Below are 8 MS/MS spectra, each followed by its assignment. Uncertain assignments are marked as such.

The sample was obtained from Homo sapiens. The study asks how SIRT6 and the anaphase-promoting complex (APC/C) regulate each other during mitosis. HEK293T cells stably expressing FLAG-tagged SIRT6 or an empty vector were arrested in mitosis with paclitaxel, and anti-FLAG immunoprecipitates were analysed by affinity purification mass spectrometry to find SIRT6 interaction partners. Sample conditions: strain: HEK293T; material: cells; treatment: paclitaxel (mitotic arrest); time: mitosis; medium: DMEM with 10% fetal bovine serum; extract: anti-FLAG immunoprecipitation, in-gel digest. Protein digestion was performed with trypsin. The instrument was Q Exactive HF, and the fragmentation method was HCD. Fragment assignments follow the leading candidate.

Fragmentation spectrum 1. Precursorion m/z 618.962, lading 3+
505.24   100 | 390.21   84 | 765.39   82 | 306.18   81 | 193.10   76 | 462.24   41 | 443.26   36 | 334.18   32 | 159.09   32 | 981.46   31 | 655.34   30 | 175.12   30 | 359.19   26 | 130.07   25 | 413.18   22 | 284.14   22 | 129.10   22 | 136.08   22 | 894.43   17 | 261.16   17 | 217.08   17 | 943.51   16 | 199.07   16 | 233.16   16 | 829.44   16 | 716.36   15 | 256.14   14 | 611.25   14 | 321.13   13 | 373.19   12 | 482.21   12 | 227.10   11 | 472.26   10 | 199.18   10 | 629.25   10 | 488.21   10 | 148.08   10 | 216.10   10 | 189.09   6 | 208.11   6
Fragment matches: 136.08 is imm Y | 159.09 is imm W | 175.12 is y1 | 189.09 is int ES-CO | 193.10 is a1 | 199.07 is int ES-H2O | 216.10 is int SQ | 217.08 is int ES | 233.16 is int FI-CO | 256.14 is int PW-CO | 261.16 is int FI | 284.14 is int PW | 306.18 is a2 | 334.18 is b2 | 373.19 is y3-NH3 | 390.21 is y3 | 413.18 is int PWE | 462.24 is b3 | 488.21 is y4-NH3 | 505.24 is y4 | 765.39 is y6 | 894.43 is y7 | 981.46 is y8
Rank 1: (+57.02)-YIQPWESEFIDSQR (0.75)
Precursor neutral mass: 1853.864 Da

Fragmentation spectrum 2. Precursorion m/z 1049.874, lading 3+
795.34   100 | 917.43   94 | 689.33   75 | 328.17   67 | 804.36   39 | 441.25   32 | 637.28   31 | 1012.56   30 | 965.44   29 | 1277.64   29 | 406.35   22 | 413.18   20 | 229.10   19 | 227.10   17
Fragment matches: 227.10 is int EP | 413.18 is int PEW | 637.28 is y5 | 689.33 is int PEWYI | 795.34 is y7 | 917.43 is b7 | 965.44 is y9
Rank 1: VEPEWYIPIIPM(+15.99)VLINGAEGIGTGWSC(+57.02)K selected as M+2 (0.50) or VEPEWYIPIIPM(+15.99)VLIN(+0.98)GAEGIGTGWSC(+57.02)K selected as M+1 (0.05)
Deamidation and a 13C precursor both add about 1 Da.
Precursor neutral mass: 3146.600 Da (M+2 peak)

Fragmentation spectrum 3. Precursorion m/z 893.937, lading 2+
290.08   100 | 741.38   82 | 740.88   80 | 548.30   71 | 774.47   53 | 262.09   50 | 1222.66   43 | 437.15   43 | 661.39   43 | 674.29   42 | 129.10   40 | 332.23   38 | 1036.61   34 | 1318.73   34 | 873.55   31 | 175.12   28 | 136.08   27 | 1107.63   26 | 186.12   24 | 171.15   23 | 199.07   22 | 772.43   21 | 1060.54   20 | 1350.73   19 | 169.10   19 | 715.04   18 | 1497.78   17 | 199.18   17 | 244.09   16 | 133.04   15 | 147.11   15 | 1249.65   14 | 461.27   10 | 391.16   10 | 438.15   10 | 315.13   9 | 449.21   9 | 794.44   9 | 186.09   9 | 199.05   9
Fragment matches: 129.10 is y1-H2O | 133.04 is a1 | 136.08 is imm Y | 147.11 is y1 | 244.09 is int QD | 262.09 is a2 | 290.08 is b2 | 315.13 is int QDA | 332.23 is y2 | 391.16 is int FQD | 437.15 is b3 | 449.21 is int DAYV | 461.27 is y3 | 548.30 is y4 | 661.39 is y5 | 740.88 is y12-NH3++ | 741.38 is y12-NH3++ iso1 | 774.47 is y6 | 873.55 is y7 | 1036.61 is y8 | 1107.63 is y9 | 1222.66 is y10 | 1350.73 is y11 | 1497.78 is y12
Rank 1: C(+57.02)EFQDAYVLLSEK(+57.02)K (0.90)
From protein: 60 kDa heat shock protein, mitochondrial (HSPD1, P10809) | Position in protein: 237-250 | Precursor neutral mass: 1785.859 Da

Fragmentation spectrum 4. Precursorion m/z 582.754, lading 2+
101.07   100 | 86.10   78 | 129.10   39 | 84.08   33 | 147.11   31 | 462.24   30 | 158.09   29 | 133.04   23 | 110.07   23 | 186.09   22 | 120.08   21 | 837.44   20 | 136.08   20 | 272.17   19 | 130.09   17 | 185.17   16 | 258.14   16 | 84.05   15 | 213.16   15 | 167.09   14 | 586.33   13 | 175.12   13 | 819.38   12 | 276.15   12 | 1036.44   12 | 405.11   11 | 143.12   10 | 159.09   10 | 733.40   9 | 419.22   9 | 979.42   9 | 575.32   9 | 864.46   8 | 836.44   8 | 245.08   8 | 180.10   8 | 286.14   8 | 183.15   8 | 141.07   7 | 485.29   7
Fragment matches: 84.05 is imm E-H2O | 84.08 is imm K-NH3 | 86.10 is imm L/I | 101.07 is a1 | 129.10 is y1-H2O | 130.09 is y1-NH3 | 133.04 is imm C(cam) | 147.11 is y1 | 158.09 is a2 | 159.09 is imm W | 186.09 is b2 | 245.08 is int DE | 258.14 is y2-H2O | 276.15 is y2 | 405.11 is int C(+57.02)DE | 462.24 is y3 | 575.32 is y4 | 819.38 is y6 | 979.42 is y7 | 1036.44 is y8
Rank 1: (+57.02)-AGC(+57.02)DEIWEK (0.85)
Precursor neutral mass: 1163.493 Da

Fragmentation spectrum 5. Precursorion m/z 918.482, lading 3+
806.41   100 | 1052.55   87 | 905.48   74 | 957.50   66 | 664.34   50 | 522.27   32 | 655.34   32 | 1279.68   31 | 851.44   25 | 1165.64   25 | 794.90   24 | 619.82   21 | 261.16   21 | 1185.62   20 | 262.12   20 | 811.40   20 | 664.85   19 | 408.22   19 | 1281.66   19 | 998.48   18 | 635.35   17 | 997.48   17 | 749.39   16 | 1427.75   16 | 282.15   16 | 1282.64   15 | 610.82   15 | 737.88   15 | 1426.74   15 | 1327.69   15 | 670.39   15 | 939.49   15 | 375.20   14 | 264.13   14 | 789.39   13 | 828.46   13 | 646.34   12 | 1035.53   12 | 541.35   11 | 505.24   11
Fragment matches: 261.16 is y2 | 262.12 is int FN | 375.20 is y6++ | 408.22 is y3 | 505.24 is y4-NH3 | 522.27 is y4 | 541.35 is b4 | 619.82 is b11-H2O++ | 635.35 is y5 | 655.34 is b12-H2O++ | 670.39 is b5 | 737.88 is b13++ | 749.39 is y6 | 789.39 is y7-NH3 | 794.90 is b14++ | 806.41 is y7 | 828.46 is b7 | 851.44 is b15++ | 905.48 is y8 | 939.49 is b8-H2O | 957.50 is b8 | 1035.53 is y9-NH3 | 1052.55 is y9 | 1165.64 is y10 | 1279.68 is y11 | 1327.69 is b12 | 1426.74 is y12 | 1427.75 is y12 iso1
Rank 1: (+57.02)-KQKVEGTEPTTAFNLFVGNLNFNK (0.70)
Precursor neutral mass: 2752.424 Da

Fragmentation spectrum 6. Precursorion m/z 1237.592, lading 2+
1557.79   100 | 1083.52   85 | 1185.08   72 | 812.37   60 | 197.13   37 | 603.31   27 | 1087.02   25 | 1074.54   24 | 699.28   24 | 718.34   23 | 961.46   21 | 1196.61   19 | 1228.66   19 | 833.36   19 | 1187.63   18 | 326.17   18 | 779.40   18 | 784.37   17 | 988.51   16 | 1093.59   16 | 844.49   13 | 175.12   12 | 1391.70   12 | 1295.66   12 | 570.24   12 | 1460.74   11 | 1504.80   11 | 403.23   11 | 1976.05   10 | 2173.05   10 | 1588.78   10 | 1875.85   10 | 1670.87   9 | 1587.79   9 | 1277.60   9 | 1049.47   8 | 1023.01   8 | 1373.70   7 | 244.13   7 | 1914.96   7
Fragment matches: 175.12 is y1 | 1049.47 is b9 | 1083.52 is y9 | 1196.61 is y10 | 1277.60 is b11 | 1295.66 is y11 | 1587.79 is y13
Rank 1: IIDKEGDDYEVIPNSNFYVSR selected as M+1 (0.35)
Precursor neutral mass: 2473.169 Da (M+1 peak)

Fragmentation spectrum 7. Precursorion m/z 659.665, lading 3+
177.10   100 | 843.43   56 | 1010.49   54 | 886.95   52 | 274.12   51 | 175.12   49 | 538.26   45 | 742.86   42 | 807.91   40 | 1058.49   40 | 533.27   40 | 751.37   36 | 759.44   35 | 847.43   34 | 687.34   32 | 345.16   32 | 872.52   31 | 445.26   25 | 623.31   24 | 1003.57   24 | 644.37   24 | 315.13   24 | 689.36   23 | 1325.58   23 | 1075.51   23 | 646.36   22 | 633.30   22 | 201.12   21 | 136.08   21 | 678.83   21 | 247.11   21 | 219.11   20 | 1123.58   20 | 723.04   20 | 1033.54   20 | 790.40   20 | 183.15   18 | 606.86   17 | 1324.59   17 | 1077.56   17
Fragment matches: 175.12 is y1 | 177.10 is a1 | 274.12 is b2-H2O | 345.16 is b3-H2O | 445.26 is y3 | 538.26 is y9++ | 623.31 is y11++ | 678.83 is y12-NH3++ | 687.34 is y12++ | 742.86 is y13-NH3++ | 751.37 is y13++ | 807.91 is y14++ | 843.43 is y15++ | 886.95 is y16++ | 1058.49 is y9-NH3 | 1075.51 is y9
Rank 1: (+57.02)-FSALQQAVPTESTDNRR (0.85)
From protein: Eukaryotic translation initiation factor 4 gamma 1 (EIF4G1, Q04637) | Position in protein: 1123-1139 | Precursor neutral mass: 1975.973 Da

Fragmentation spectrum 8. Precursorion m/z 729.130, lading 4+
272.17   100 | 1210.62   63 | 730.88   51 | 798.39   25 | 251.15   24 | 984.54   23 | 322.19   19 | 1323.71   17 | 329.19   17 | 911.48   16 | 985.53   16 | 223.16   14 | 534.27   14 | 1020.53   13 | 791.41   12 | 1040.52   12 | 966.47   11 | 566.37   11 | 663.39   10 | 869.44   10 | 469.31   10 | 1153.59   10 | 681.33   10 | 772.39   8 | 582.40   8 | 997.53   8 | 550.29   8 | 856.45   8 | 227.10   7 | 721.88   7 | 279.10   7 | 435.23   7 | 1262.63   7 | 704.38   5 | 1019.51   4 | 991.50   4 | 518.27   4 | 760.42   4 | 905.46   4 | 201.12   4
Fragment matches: 272.17 is y2 | 469.31 is b4 | 582.40 is b5 | 856.45 is y7 | 984.54 is b9 | 1019.51 is y8 | 1262.63 is y10
Rank 1: (+57.02)-IAKVLGTEDLYDYIDKYNIELDPR (0.20) or IAK(+57.02)VLGTEDLYDYIDKYNIELDPR (0.15)
The fragments leave the site open.
Precursor neutral mass: 2912.491 Da